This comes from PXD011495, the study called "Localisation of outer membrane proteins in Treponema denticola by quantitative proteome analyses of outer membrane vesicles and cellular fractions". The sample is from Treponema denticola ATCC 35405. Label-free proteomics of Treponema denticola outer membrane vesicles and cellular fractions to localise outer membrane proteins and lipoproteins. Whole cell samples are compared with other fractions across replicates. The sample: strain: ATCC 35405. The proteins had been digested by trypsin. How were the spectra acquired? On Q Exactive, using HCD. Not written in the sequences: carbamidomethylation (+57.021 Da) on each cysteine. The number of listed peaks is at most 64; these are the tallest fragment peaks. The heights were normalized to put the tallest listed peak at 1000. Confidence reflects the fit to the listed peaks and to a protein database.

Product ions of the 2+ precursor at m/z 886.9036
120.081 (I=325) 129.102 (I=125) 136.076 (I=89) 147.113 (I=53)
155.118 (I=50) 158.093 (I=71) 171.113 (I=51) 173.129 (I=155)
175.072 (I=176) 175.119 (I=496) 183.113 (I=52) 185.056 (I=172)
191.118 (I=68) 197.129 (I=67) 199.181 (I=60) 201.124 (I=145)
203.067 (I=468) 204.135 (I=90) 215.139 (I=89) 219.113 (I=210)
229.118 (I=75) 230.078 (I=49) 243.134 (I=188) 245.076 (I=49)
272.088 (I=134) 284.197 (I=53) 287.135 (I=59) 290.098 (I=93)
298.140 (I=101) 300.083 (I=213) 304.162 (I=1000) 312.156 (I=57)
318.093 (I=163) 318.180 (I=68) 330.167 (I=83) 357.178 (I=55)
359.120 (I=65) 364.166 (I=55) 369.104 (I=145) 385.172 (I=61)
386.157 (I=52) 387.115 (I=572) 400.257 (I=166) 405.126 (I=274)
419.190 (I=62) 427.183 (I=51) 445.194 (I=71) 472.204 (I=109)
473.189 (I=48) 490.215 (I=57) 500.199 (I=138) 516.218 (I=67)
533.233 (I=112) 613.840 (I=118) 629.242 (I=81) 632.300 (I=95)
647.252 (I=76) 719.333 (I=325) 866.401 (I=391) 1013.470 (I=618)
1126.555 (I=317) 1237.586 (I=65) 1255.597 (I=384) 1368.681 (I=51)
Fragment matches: {"304.162": "y2", "1013.470": "y8", "387.115": "b4-H2O", "175.119": "y1", "203.067": "b2", "866.401": "y7", "1255.597": "y10", "120.081": "F immonium", "719.333": "y6", "1126.555": "y9", "405.126": "b4", "300.083": "b3-H2O", "243.134": "internal IE", "175.072": "a2", "185.056": "b2-H2O", "318.093": "b3", "173.129": "internal SI-CO", "201.124": "internal SI", "500.199": "b5-H2O", "533.233": "y4", "632.300": "y5", "290.098": "a3", "215.139": "internal IE-CO", "330.167": "internal SIE", "629.242": "b6-H2O", "647.252": "b6", "158.093": "y1-NH3", "445.194": "internal DSIE", "1237.586": "y10-H2O", "359.120": "internal NDE", "419.190": "y3", "287.135": "y2-NH3", "312.156": "internal SIE-H2O", "183.113": "internal SI-H2O", "1368.681": "y11", "230.078": "internal ND", "245.076": "internal DE"}
Proposed peptide: DSDSIEIFFSVNDER
Confidence: 0.99
Modifications: none
Mass error: +1.5 ppm
Backbone bonds with an ion: 13 of 14
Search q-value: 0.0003
Protein: Uncharacterized protein (TDE_2779, Q73IZ8)
Species: Treponema denticola
Observed mass: 1771.793 Da
Residues the ladder does not order: D1-S2